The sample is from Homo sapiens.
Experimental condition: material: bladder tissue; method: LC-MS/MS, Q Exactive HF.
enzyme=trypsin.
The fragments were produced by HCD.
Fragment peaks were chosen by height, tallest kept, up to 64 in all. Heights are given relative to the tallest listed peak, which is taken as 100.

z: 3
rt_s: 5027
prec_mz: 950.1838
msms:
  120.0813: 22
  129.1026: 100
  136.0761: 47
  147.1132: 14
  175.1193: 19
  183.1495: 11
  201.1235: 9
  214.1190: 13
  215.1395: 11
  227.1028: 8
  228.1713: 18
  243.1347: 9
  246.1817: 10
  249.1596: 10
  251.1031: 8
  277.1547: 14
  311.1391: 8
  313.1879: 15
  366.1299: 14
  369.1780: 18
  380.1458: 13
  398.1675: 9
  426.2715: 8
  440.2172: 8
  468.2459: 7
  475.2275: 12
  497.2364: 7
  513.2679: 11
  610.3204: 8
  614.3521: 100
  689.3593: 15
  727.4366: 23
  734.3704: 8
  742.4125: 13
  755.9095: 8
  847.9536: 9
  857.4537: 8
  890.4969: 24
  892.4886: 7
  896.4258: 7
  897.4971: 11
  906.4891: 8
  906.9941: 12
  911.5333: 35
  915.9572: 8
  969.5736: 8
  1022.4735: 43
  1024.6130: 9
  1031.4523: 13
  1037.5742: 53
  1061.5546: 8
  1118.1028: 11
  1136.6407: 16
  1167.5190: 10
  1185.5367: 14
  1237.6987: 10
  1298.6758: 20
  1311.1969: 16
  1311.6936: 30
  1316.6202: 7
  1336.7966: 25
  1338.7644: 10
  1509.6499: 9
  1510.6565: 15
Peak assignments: 129.1026 [y(1)-H2O]; 614.3521 [y(6)]; 1037.5742 [y(9)]; 136.0761 [imm Y]; 1311.6936 [y(24)++ iso1]; 890.4969 [y(8)]; 727.4366 [y(7)]; 120.0813 [imm F]; 228.1713 [b(2)]; 369.1780 [internal-PGVD]; 1136.6407 [y(10)]; 1311.1969 [y(24)++]; 313.1879 [internal-KPS]; 147.1132 [y(1)]; 906.9941 [b(17)++ iso1]; 1118.1028 [b(20)++]; 897.4971 [b(17)-H2O++]; 513.2679 [internal-PSSLQ]; 1237.6987 [y(11)]; 246.1817 [y(2)]; 847.9536 [b(16)-H2O++]; 969.5736 [b(9)]; 755.9095 [b(14)++]; 906.4891 [b(17)++]; 1061.5546 [b(19)++]; 468.2459 [internal-PGVDV]
Candidate sequences: {"KVPSSLQTKPSDLETTVFYIPGVDVK": "very likely"}
PTMs: none
Formula: C130H210N30O41
Precursor mass error: +0.9 ppm
Intensity explained: 56%
Bonds covered: 11 of 25
Source protein: Bridge-like lipid transfer protein family member 1 (BLTP1, Q2LD37)
Position in protein: 3857-3882
Taxon: Homo sapiens
Residues whose order the peaks leave open: K1-V2, P3-K9, P10-E14, P21-D24